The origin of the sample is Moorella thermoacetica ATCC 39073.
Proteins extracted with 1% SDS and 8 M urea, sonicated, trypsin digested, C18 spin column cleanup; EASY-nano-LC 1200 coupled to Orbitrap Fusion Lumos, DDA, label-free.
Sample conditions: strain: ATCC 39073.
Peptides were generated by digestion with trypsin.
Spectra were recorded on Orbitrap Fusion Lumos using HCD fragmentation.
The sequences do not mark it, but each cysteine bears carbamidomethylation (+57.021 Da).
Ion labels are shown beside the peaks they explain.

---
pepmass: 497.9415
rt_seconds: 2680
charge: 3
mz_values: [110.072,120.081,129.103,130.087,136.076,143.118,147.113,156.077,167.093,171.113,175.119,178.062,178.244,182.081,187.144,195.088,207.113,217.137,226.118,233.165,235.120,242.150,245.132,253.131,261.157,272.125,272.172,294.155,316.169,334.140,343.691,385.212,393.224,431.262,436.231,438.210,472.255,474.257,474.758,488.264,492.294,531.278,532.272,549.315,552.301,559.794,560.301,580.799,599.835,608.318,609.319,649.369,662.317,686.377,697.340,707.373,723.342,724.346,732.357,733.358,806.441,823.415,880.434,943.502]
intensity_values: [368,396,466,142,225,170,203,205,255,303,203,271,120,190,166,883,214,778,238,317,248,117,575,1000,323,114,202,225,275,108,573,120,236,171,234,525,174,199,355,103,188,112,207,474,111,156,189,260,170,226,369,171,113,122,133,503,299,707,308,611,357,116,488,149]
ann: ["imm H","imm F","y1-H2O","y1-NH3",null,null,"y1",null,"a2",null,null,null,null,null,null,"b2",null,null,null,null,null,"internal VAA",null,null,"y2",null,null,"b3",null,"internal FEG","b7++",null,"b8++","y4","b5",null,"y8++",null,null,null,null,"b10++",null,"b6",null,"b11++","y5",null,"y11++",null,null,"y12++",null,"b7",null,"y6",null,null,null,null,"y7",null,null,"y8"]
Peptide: GHVAALHVFEGLNK (confidence 99%)
Modified residues: none | Chemical formula: C68H106N20O18 | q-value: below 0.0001